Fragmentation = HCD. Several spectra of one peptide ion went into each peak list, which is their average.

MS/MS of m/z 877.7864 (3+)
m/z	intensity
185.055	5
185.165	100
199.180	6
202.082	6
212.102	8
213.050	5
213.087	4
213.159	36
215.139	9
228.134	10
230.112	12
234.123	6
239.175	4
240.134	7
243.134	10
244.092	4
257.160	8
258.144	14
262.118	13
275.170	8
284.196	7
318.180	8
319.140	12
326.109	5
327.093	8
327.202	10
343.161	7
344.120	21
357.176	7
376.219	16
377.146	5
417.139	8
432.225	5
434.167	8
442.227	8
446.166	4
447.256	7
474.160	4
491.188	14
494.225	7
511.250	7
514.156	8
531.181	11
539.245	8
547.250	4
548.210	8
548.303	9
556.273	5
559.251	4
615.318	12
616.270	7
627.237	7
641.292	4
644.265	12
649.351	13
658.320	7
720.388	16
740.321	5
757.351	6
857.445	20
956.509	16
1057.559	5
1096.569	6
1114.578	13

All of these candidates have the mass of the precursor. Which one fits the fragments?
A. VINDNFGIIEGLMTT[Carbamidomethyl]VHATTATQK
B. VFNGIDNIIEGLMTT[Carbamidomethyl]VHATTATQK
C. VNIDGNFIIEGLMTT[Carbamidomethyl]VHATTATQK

VINDNFGIIEGLMTT[Carbamidomethyl]VHATTATQK, labeled A. Number of matched b and y ions: 13 for A, 9 for B and 11 for C.

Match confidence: 0.99
Ions assigned: {"y2+": 275.170, "y3+": 376.219, "y4+": 447.256, "y5+": 548.303, "y6+": 649.351, "y7+": 720.388, "y8+": 857.445, "y9+": 956.509, "y10+": 1114.578, "b2+": 213.159, "b3+": 327.202, "b4+": 442.227, "b5+": 556.273, "y2-H2O+": 257.160, "y2-NH3+": 258.144, "y10-H2O+": 1096.569, "b5-NH3+": 539.245, "a2+": 185.165, "internal TQ-H2O": 212.102, "internal IE-CO": 215.139, "internal IN": 228.134, "internal TQ": 230.112, "internal NF-CO": 234.123, "internal IE": 243.134, "internal NF": 262.118, "internal GII": 284.196, "internal FGI": 318.180, "internal NFG": 319.140, "internal IND": 343.161, "internal NDN": 344.120, "internal DNF": 377.146, "internal NFGI": 432.225, "internal DNFG": 434.167, "internal NDNF": 491.188}